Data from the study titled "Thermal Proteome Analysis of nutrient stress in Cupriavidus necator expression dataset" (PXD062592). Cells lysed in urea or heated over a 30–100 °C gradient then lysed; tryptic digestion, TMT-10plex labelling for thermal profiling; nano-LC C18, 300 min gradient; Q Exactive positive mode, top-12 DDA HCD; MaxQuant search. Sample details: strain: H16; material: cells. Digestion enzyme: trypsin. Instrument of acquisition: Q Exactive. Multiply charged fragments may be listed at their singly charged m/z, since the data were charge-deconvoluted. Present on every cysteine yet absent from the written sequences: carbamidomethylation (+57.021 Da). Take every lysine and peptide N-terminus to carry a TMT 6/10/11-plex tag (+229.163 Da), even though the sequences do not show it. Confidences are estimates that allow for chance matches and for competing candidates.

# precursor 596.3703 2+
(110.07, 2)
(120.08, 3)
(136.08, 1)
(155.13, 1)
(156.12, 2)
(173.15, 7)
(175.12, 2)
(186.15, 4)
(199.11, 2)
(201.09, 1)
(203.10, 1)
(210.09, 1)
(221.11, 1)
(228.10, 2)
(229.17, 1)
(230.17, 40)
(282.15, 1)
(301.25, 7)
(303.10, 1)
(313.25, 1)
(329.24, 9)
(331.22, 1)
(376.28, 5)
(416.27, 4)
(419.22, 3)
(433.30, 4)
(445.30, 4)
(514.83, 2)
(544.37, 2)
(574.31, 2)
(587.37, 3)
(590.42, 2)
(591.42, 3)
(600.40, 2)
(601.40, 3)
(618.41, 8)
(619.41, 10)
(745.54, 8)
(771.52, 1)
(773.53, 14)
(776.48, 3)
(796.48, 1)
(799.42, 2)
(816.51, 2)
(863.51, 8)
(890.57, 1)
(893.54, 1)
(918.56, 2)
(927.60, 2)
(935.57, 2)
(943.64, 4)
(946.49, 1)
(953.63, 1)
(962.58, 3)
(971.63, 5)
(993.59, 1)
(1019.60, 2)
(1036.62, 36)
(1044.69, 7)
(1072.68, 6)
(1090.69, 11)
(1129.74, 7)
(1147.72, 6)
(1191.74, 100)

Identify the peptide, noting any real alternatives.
{"VSKPTTT": "fairly confident"}

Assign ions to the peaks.
1191.74 precursor
230.17 cleaved tag
773.53 b3
329.24 b1
745.54 a3
863.51 y6
301.25 a1
1044.69 a6
1072.68 b6
971.63 b5
943.64 a5
416.27 b2
419.22 y4
587.37 precursor-H2O^2
776.48 y5
221.11 y2
203.10 y2-H2O
953.63 b5-H2O

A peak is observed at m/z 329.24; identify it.
Peak m/z 329.24 -> b1: the first residue (V), charge 1+.

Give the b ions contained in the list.
b1, b2, b3, b5 and b6.

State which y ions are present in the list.
y2, y4, y5 and y6.

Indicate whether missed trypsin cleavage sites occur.
No site was missed.